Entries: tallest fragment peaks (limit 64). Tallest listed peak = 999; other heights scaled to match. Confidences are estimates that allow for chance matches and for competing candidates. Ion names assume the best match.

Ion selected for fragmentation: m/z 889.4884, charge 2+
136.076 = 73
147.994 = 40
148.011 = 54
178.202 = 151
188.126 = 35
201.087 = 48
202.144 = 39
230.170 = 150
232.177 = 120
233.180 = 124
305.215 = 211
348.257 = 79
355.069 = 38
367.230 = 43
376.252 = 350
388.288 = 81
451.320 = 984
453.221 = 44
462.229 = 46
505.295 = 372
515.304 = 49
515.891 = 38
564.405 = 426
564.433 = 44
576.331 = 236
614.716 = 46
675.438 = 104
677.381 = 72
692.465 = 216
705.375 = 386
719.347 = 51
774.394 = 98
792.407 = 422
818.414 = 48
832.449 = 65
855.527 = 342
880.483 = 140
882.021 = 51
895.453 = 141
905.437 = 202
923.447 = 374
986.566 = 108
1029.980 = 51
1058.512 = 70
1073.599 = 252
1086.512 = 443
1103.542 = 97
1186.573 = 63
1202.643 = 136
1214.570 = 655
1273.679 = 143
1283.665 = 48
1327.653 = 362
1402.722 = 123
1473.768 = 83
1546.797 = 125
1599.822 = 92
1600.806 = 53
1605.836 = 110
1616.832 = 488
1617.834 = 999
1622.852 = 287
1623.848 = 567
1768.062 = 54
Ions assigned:
451.32 y1
1214.57 b8
1086.51 b7
564.41 y2
792.41 b5
705.38 b4
923.45 b6
505.30 b2
1327.65 b9
376.25 b1
855.53 y4
1073.60 y6
576.33 b3
692.47 y3
305.22 cleaved tag
905.44 b6-H2O
1273.68 y8
895.45 a6
880.48 precursor-H2O++
1202.64 y7
1402.72 y9
986.57 y5
675.44 y3-NH3
774.39 b5-H2O
348.26 a1
136.08 Imm-Y
677.38 a4
1058.51 a7
1186.57 a8
201.09 internal-EA
Peptide matches:
1. (+304.21)-AEAESMYQIK(+304.21) | 0.99
Molecular formula: C66[13C]14H130N14[15N]4O24S
Monoisotopic mass: 1776.9577 Da
Precursor mass error: +2.5 ppm
Explained intensity: 63%
Stretches of unproven order: none

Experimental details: Source species: Mus musculus. Recorded for this sample: strain: 3T3-L1; material: preadipocytes; method: TMTpro labelling, no fractionation. Enzyme: trypsin. Method used for fragmentation: HCD.